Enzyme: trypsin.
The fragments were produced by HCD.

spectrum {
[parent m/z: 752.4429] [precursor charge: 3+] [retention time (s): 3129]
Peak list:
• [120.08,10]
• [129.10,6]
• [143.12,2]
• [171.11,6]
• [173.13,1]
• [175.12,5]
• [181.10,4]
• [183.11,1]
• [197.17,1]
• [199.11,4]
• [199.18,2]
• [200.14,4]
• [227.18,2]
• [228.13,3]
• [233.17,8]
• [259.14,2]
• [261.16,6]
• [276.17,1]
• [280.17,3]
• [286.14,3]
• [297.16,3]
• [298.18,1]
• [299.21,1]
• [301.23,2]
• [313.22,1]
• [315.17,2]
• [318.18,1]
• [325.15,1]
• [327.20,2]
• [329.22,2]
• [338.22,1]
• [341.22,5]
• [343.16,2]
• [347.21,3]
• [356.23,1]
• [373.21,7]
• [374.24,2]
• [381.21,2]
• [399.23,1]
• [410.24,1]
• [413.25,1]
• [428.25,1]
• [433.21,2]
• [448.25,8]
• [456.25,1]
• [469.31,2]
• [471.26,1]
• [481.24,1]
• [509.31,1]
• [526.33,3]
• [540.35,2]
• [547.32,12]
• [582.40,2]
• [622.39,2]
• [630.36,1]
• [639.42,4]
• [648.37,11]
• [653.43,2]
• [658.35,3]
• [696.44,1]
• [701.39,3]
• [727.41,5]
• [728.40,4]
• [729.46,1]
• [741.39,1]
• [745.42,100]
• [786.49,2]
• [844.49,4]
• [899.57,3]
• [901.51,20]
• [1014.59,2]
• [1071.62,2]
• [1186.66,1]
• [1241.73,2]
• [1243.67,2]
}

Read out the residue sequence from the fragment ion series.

Charge 3+ and m/z 752.4429 put the neutral mass of the precursor at 2254.307 Da.

The y series is read from the C-terminus and starts from water plus a proton (19.018):
y1 175.12: +156.10 = R
y2 276.17: +101.05 = T
y3 347.21: +71.04 = A
y4 448.25: +101.04 = T
y5 547.32: +99.07 = V
y6 648.37: +101.05 = T
y7 745.42: +97.05 = P
y8 844.49: +99.07 = V
y9 901.51: +57.02 = G
y10 1014.59: +113.08 = L/I
y11 1071.62: +57.03 = G
y13 1243.67: +172.05 = tentatively D + G, order unknown
Gap from the last y ion to MH+: 1011.64 = an unread stretch

b ladder, read from the N-terminal end, beginning with a proton (1.007):
b2 171.11: +170.10 = tentatively A + V, or G + L/I, order unknown
b3 299.21: +128.10 = K
b4 413.25: +114.04 = N
b5 526.33: +113.08 = L/I
b6 639.42: +113.09 = L/I
b8 899.57: +260.15 = tentatively F + L/I, order unknown
b(n) 1241.73: +342.16 = an unread stretch

b 899.57 plus y 1243.67 differs from the neutral mass plus two protons by 113.08 = L/I

So far the sequence reads (170.10 Da)KNLL(260.15 Da)L(172.05 Da)GLGVPTVTATR, with masses in place of the unread parts. Read L as L or I.

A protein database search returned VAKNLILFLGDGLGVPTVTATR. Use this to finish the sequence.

170.10 Da is VA, whose residues add up to 170.106.
260.15 Da is LF, whose residues add up to 260.152.
172.05 Da is GD, whose residues add up to 172.048.
Its calculated mass is 2254.305 Da, and the precursor gives 2254.307.

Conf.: confident, 99%
Peak labels: 120.08: imm(F) | 143.12: a2 | 171.11: b2 | 175.12: y1 | 181.10: internal PT-H2O | 199.11: internal PT | 199.18: internal LI-CO | 200.14: internal AK | 227.18: internal LI | 228.13: internal NL | 233.17: internal LF-CO | 259.14: y2-NH3 | 261.16: internal LF | 276.17: y2 | 280.17: internal VPT-H2O | 286.14: internal LGD | 298.18: internal VPT | 299.21: b3 | 318.18: internal FLG | 327.20: internal GLGV | 341.22: internal NLI | 343.16: internal LGDG | 347.21: y3 | 356.23: internal KNL | 373.21: y7 2+ | 374.24: internal ILF | 399.23: internal PTVT | 413.25: b4 | 433.21: internal FLGD | 448.25: y4 | 469.31: internal KNLI | 509.31: b5-NH3 | 526.33: b5 | 547.32: y5 | 622.39: b6-NH3 | 630.36: y6-H2O | 639.42: b6 | 648.37: y6 | 727.41: y7-H2O | 728.40: y7-NH3 | 745.42: y7 | 844.49: y8 | 899.57: b8 | 901.51: y9 | 1014.59: y10 | 1071.62: y11 | 1241.73: b12 | 1243.67: y13